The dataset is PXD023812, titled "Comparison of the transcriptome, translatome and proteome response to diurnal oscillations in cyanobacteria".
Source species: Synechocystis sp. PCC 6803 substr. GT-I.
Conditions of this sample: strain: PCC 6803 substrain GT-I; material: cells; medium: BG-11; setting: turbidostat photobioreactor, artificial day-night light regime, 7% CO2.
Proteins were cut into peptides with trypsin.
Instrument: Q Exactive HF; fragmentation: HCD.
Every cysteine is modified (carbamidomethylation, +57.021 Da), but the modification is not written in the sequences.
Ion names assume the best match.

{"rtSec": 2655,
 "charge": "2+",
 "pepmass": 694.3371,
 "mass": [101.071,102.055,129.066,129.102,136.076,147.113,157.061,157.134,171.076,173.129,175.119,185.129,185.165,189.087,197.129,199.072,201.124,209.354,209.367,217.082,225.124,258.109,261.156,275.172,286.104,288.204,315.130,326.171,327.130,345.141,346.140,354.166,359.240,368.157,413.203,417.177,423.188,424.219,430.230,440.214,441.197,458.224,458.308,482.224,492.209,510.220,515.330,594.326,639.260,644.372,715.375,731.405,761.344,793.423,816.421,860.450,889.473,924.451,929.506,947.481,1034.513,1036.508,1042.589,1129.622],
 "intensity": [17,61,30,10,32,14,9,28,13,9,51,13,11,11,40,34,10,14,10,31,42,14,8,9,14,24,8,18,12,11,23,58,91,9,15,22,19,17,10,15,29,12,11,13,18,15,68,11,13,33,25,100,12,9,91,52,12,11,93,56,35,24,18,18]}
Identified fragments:
y1 +R	175.12
y2 +L	288.20
y3 +A	359.24
y4 +V	458.31
y5 +G	515.33
y6 +E	644.37
y7 +S	731.41
y8 +E	860.45
y9 +S	947.48
y10 +S	1034.51
b2 +(-17.03)-QL	225.12
b3 +E	354.17
b4 +S	441.20
b4-H2O	423.19
b5-H2O	510.22
b6-H2O	639.26
a2	197.13
a3	326.17
a4	413.20
AL-CO internal	157.13
AL internal	185.13
ES-CO internal	189.09
ES-H2O internal	199.07
ES internal	217.08
Imm-Q	101.07
Imm-E	102.06
Proposed peptide: (-17.03)-QLESSESEGVALR - 0.99
Mods: cyclisation to pyroglutamate on the N-terminus | Precursor mass error: -2.2 ppm | Bond coverage: 11 of 12 | Organism: Synechocystis sp. | Residues whose order the peaks leave open: Q1-L2